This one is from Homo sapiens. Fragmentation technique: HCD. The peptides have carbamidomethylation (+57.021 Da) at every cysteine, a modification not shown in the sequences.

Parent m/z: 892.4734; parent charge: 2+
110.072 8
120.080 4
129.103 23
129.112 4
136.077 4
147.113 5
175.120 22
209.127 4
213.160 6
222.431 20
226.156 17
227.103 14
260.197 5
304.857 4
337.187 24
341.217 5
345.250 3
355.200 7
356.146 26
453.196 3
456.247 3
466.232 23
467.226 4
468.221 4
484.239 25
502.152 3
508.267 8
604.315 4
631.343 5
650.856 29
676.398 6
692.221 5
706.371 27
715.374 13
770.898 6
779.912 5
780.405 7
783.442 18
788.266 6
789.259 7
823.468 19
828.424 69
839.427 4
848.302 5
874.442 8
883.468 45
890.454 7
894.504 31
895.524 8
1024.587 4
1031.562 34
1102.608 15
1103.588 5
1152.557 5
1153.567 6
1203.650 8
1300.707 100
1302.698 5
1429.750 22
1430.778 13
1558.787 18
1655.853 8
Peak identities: 110.07 (immonium H), 120.08 (immonium F), 129.11 (immonium R), 175.12 (y1+), 209.13 (b2-NH3+), 226.16 (b2+), 227.10 (internal PE), 337.19 (b3-H2O+), 355.20 (b3+), 356.15 (internal PEE), 453.20 (internal PEEP), 456.25 (a4+), 466.23 (b4-H2O+), 484.24 (b4+), 604.32 (b11++), 650.86 (y12++), 676.40 (y6+), 706.37 (y13-H2O++), 715.37 (y13++), 770.90 (y14-H2O++), 779.91 (y14++), 823.47 (y7+), 828.42 (y15++), 883.47 (prec-H2O++), 890.45 (b8+), 894.50 (y8+), 1031.56 (y9+), 1102.61 (y10+), 1203.65 (y11+), 1300.71 (y12+), 1429.75 (y13+), 1558.79 (y14+), 1655.85 (y15+)
Match: KPEEPTAHAFVSTLTR
Estimated confidence: firm
Mods: none; Calculated mass: 1782.9264 Da; Error: +3.2 ppm; Share of listed intensity explained: 76%; Protein match: Fatty acid synthase (FASN, P49327); Organism: Homo sapiens; Order not fixed by the main ion series: S12-T15